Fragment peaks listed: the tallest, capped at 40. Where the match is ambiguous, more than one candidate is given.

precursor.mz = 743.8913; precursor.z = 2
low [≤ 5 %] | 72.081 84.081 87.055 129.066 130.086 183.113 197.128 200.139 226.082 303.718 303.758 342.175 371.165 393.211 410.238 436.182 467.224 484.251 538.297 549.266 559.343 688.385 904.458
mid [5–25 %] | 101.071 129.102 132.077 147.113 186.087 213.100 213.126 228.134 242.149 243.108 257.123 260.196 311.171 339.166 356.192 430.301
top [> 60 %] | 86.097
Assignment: GALNQVTDEEGLLK
Assignment confidence: confident
PTMs: none
Chemical formula: C63H107N17O24
Mass error: +0.4 ppm
Intensity explained: 76%
Backbone bonds with an ion: 10 of 13
Species: Fructobacillus tropaeoli
Fragment ions: 72.081 V immonium, 84.081 K-NH3 immonium, 86.097 L/I immonium, 87.055 N immonium, 101.071 a2, 129.066 b2, 129.102 y1-H2O, 130.086 y1-NH3, 147.113 y1, 200.139 internal LN-CO, 228.134 internal LN, 242.149 b3, 243.108 internal NQ, 260.196 y2, 339.166 b4-NH3, 342.175 internal NQV, 356.192 b4, 430.301 y4, 467.224 b5-NH3, 484.251 b5, 559.343 y5, 688.385 y6, 904.458 y8

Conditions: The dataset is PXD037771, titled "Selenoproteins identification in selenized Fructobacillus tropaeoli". Species: Fructobacillus tropaeoli. Recorded for this sample: strain: CRL 2034; material: cell-free extract; medium: MRSf; time: 24 h growth; extract: size-exclusion chromatography selenium peak fraction, trypsin digest. The digest was prepared with trypsin. Which instrument and fragmentation? Q Exactive HF and HCD.